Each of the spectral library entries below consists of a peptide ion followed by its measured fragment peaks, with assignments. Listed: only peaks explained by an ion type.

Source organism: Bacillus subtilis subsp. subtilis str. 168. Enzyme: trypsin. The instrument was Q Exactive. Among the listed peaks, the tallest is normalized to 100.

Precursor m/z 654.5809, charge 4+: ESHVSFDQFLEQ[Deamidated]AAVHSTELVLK
<pre>
101.071:4 (Imm-Q)
102.056:3 (a1)
110.072:6 (Imm-H)
120.081:100 (Imm-F)
129.103:18 (y1-H2O)
130.087:8 (y1-NH3)
147.113:15 (y1)
185.165:6 (int(LV-CO))
213.159:3 (int(LV))
215.139:9 (int(LE-CO))
243.134:8 (int(LE))
244.093:3 (int(DQ))
260.197:13 (y2)
336.129:4 (b3-H2O)
354.142:6 (b3)
401.672:3 (b7^2)
435.200:3 (b4-H2O)
453.211:7 (b4)
522.231:4 (b5-H2O)
540.241:4 (b5)
548.824:3 (y10^2)
639.861:3 (y12-H2O^2)
769.932:10 (y14^2)
789.468:7 (y7)
802.335:10 (b7)
926.531:21 (y8)
930.390:18 (b8)
1077.470:5 (b9)
1167.674:7 (y11)
1296.717:11 (y12)
1407.744:9 (y13-H2O)
1425.764:23 (y13)
1685.917:5 (y15)
</pre>
Est. probability: 0.98